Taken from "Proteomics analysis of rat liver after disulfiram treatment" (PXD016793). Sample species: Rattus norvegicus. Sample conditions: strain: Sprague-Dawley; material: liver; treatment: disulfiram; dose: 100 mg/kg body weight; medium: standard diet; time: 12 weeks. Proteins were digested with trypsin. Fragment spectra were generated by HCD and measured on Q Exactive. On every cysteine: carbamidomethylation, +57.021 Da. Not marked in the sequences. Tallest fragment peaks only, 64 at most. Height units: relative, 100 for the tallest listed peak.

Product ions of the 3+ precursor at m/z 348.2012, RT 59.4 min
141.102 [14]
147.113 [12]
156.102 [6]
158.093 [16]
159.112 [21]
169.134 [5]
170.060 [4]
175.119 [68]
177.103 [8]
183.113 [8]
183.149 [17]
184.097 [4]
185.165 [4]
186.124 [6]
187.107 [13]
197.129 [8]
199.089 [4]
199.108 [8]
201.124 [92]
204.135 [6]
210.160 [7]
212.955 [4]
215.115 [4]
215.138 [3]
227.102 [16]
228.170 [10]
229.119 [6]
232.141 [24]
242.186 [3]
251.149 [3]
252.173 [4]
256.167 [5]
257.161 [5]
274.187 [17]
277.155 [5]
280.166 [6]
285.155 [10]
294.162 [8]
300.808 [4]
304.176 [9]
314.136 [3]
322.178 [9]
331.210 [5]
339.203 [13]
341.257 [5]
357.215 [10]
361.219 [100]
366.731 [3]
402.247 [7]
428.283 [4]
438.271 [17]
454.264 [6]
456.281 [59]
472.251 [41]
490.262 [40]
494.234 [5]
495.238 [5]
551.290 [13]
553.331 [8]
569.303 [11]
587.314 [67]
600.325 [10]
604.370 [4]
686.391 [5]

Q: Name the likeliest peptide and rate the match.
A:
- DLKVPESVR	firm, 99%

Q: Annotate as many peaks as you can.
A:
y_1+	175.119
y_2+	274.187
y_3+	361.219
y_4+	490.262
y_5+	587.314
y_5++	294.162
b_2+	229.119
b_3+	357.215
b_4+	456.281
b_5+	553.331
y_1-NH3+	158.093
y_2-NH3+	257.161
y_4-H2O+	472.251
y_5-H2O+	569.303
y_5-H2O++	285.155
b_3-H2O+	339.203
b_4-H2O+	438.271
a_2+	201.124
internal SV-CO	159.112
internal VP-CO	169.134
internal SV	187.107
internal VP	197.129
internal PE-CO	199.108
internal PE	227.102
internal KV	228.170
internal LK	242.186
internal PES	314.136
internal LKV	341.257
internal KVPE	454.264

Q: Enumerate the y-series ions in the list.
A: y1, y2, y3, y4 and y5.